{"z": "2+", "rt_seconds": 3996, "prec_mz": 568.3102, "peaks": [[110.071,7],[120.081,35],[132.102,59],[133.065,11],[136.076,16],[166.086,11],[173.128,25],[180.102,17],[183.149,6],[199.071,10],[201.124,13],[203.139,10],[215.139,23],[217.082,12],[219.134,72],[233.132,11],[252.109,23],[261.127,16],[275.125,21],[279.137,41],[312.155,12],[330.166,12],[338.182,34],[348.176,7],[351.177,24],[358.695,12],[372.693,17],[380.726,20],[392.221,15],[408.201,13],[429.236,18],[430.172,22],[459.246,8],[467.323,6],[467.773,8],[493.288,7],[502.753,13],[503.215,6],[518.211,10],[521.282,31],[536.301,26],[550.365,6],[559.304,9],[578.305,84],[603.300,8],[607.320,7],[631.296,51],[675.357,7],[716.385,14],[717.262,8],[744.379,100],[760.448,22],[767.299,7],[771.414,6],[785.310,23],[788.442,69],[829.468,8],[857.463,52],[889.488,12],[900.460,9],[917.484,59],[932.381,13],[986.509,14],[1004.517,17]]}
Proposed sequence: NHVGLGPIESI (confidence 99%)
Mods: none
Formula: C50H82N14O16
Calculated monoisotopic mass: 1134.6033 Da
Mass error: +2.2 ppm
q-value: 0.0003
Protein: Mediator of RNA polymerase II transcription subunit 17 (MED17, Q9NVC6)
Protein positions: 553-563
Measured neutral mass: 1134.606 Da
Identified fragments: Imm-H = 110.071, y1 = 132.102, internal ES-H2O = 199.071, y2-H2O = 201.124, internal ES = 217.082, y2 = 219.134, b2 = 252.109, y3-H2O = 330.166, b7 2+ = 338.182, y3 = 348.176, b3 = 351.177, b4 = 408.201, b9 2+ = 459.246, a5 = 493.288, b5 = 521.282, precursor-H2O 2+ = 559.304, b6 = 578.305, b7 = 675.357, a8 = 760.448, b8-NH3 = 771.414, b8 = 788.442, a9 = 889.488, b9-NH3 = 900.460, b9 = 917.484, b10-H2O = 986.509, b10 = 1004.517

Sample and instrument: Sample: Homo sapiens. The sample: extract: HLA-I bound peptides (immunoprecipitation). Was there a digestion step? No, the peptides were measured without protease treatment. MS2 spectra: HCD, acquired on Orbitrap Fusion Lumos.